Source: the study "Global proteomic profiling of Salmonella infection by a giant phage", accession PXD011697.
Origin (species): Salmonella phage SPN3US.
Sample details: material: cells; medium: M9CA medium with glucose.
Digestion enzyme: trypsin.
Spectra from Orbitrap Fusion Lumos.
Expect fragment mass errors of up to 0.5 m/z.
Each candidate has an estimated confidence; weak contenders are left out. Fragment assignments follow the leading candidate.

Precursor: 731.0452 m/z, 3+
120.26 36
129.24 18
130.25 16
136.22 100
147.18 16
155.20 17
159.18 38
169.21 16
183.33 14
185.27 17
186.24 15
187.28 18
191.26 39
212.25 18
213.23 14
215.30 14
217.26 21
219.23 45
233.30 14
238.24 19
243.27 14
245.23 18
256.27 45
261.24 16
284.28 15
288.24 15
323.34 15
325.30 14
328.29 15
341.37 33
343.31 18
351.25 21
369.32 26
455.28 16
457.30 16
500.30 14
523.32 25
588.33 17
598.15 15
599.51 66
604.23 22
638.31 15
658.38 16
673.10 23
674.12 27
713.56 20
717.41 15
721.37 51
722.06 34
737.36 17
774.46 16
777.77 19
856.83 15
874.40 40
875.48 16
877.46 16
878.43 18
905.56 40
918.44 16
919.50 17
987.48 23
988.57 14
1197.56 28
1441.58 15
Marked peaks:
147.18: y1+
183.33: y2++
523.32: y4+
638.31: y5+
737.36: y6+
369.32: y6++
874.40: y7+
987.48: y8+
1197.56: y10+
599.51: y10++
673.10: y11++
1441.58: y12+
721.37: y12++
856.83: y15++
905.56: y16++
604.23: y16+++
219.23: b2+
191.26: a2+
777.77: b14++ or y13++
120.26: F immonium
136.22: Y immonium
875.48: y7+ isotope
988.57: y8+ isotope
Shortlist:
* AFYPGTLPFPLLHVDTGW(diox)K (confidence 0.85)
Modified residues: dioxidation on W18
Molecular formula: C107H151N23O27
Theoretical neutral mass: 2190.1150 Da
Explained intensity: 48%
Stretches of unproven order: A1-F2, G5-L7, P10-L11, T16-G17